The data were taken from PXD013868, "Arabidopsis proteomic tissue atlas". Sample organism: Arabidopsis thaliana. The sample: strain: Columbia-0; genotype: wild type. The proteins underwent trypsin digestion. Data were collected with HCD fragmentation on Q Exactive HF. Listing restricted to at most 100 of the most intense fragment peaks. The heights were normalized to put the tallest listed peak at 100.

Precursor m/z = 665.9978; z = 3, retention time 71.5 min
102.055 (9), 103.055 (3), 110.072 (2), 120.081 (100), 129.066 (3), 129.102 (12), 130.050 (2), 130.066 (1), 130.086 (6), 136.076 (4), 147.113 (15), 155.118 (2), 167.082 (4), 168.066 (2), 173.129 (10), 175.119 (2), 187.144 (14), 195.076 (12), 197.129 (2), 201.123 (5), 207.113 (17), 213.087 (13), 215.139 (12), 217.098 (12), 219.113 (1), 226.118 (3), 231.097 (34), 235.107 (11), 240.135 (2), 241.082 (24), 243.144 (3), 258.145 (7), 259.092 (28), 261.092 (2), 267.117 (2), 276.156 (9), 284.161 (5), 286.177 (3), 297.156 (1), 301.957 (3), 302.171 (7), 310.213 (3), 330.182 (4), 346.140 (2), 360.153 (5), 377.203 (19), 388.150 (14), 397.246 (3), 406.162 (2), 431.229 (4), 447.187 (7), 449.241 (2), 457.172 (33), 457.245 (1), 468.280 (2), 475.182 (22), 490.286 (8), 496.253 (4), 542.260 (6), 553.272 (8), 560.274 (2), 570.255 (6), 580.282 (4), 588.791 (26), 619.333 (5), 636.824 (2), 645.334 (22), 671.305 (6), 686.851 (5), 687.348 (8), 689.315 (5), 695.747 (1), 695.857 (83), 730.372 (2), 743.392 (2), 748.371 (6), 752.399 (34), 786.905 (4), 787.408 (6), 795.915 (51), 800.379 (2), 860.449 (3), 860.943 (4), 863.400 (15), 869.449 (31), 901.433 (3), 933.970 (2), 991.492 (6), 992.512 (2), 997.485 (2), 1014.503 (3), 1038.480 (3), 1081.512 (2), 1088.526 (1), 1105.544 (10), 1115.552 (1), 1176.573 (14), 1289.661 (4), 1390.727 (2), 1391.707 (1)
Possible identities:
1. EEFSITLANKDEEITEK | almost certain, 99%
Monoisotopic mass: 1994.9684 Da; Error: +1.6 ppm; Backbone bonds with an ion: 16 of 16; Neutral mass: 1994.972 Da; Order not shown by the fragments: none
Annotation: 102.055 a1+, 120.081 immonium F, 129.102 y1-H2O+, 130.066 y2-NH3++, 130.086 y1-NH3+, 147.113 y1+, 173.129 int SI-CO, 187.144 int IT-CO, 197.129 int IT-H2O, 201.123 int SI, 207.113 int FS-CO, 215.139 int IT, 217.098 int FS-H2O, 231.097 a2+, 235.107 int FS, 241.082 b2-H2O+, 243.144 int NK, 258.145 y2-H2O+, 259.092 b2+, 276.156 y2+, 284.161 int SIT-H2O, 286.177 int TLA, 302.171 int SIT, 377.203 y3+, 388.150 b3-H2O+, 406.162 b3+, 449.241 int FSIT, 475.182 b4-H2O+, 490.286 y4+, 496.253 y8++, 553.272 y9++, 580.282 y10-NH3++, 588.791 y10++, 619.333 y5+, 636.824 y11-NH3++, 645.334 y11++, 686.851 y12-H2O++, 687.348 y12-NH3++, 689.315 b6-H2O+, 695.857 y12++, 743.392 y13-H2O++, 748.371 y6+, 752.399 y13++, 786.905 y14-H2O++, 787.408 y14-NH3++, 795.915 y14++, 860.449 y15-H2O++, 860.943 y15-NH3++, 863.400 y7+, 869.449 y15++, 933.970 y16++, 991.492 y8+, 1105.544 y9+, 1176.573 y10+, 1289.661 y11+